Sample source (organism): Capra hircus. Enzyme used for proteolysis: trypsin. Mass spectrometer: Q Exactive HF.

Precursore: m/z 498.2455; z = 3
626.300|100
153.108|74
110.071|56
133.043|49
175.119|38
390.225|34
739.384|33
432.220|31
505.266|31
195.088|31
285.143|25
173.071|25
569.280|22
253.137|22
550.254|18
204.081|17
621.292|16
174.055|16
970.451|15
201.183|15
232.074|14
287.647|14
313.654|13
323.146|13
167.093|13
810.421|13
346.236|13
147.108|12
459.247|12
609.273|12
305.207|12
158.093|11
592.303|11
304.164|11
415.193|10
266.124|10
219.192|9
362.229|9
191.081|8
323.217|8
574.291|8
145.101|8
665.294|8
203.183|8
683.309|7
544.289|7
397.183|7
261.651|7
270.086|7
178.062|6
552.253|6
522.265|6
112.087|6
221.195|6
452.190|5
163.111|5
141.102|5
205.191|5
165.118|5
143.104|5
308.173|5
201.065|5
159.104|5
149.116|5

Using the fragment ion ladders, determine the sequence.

Precursor at m/z 498.2455 and 3+, hence neutral mass 1491.715 Da.

Beginning at water plus a proton (19.018), read the y ions from the C-terminus:
y1 175.119: +156.101 = R
y2 304.164: +129.045 = E
y3 432.220: +128.056 = Q
y4 569.280: +137.060 = H
y5 626.300: +57.020 = G
y6 739.384: +113.084 = L/I
y7 810.421: +71.037 = A
y8 970.451: +160.030 = C(+57.02)
Delta (MH+ - last y): 522.27 = maybe A + M(+15.99), or M + S, after taking off the terminal +304.21; order not shown

From these steps alone: <gap 522.27>C[Carbamidomethyl]ALGHQER. Leu and Ile weigh the same, so both are written L.

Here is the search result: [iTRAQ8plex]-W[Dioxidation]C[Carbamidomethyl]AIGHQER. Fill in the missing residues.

522.27: [iTRAQ8plex]-W[Dioxidation], 522.275 by calculation
Peptide mass: 1491.720 Da (calculated).

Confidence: 90%
Fragment matches:
626.300 → y5
110.071 → imm. H
133.043 → imm. C(cam)
175.119 → y1
739.384 → y6
432.220 → y3
195.088 → int. GH
285.143 → y4^2+
569.280 → y4
204.081 → int. C[Carbamidomethyl]A-CO
970.451 → y8
232.074 → int. C[Carbamidomethyl]A
313.654 → y5^2+
323.146 → int. GHQ
167.093 → int. GH-CO
810.421 → y7
609.273 → y5-NH3
158.093 → y1-NH3
304.164 → y2
415.193 → y3-NH3
266.124 → int. HQ
683.309 → b2
552.253 → y4-NH3
112.087 → imm. R-NH3
452.190 → int. GHQE
308.173 → int. IGH